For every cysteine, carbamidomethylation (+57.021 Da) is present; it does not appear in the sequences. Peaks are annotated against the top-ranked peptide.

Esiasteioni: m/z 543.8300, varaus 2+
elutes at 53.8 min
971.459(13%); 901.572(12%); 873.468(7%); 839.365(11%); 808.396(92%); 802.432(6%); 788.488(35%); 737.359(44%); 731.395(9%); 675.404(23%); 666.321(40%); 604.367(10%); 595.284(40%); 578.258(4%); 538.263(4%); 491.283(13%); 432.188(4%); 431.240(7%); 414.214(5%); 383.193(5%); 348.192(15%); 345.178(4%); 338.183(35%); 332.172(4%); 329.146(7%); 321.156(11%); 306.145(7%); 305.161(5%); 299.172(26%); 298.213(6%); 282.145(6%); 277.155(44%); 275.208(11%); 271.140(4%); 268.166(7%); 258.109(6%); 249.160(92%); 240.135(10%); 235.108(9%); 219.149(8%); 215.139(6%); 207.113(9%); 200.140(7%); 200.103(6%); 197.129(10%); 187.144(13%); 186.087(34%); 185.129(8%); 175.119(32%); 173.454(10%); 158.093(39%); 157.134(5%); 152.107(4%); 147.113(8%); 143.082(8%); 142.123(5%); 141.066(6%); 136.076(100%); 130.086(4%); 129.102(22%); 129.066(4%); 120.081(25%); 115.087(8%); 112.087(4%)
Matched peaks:
158.093  a2
788.488  y7
186.087  b2
299.172  b3
675.404  y6
129.102  y1-18
491.283  y4
901.572  y8
275.208  y2
604.367  y5
147.113  y1
298.213  int(AIL)
282.145  b3-17
345.178  int(SEK)
130.086  y1-17
Candidate peptides:
1. NAILAISEKK (near certain, 99%)
Modifications: none | Calculated monoisotopic mass: 1085.6445 Da | Error: +0.9 ppm | Bond coverage: 7 of 9 | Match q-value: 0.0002 | Protein match: Sigma-54 interaction domain protein (atoC, D5RBS7) | Residues: 3-12 | Observed mass: 1085.645 Da | Order not shown by the fragments: N1-A2, S7-E8
Looks chimeric with: LYAAAGAEYR, charge 2, m/z 542.78; its peaks: y1 175.119, b2 277.155, y2 338.183, b3 348.192, y4 538.263, y5 595.284, y6 666.321, y7 737.359, y8 808.396, y9 971.459

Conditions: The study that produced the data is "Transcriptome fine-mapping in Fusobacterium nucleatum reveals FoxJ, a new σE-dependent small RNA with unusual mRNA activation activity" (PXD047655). Organism: Fusobacterium nucleatum subsp. nucleatum ATCC 23726. Conditions of this sample: strain: ATCC 23726; material: cells; genome: NZ_CP028109.1. Cleaved with trypsin. Acquisition details: instrument Orbitrap Fusion, fragmentation HCD.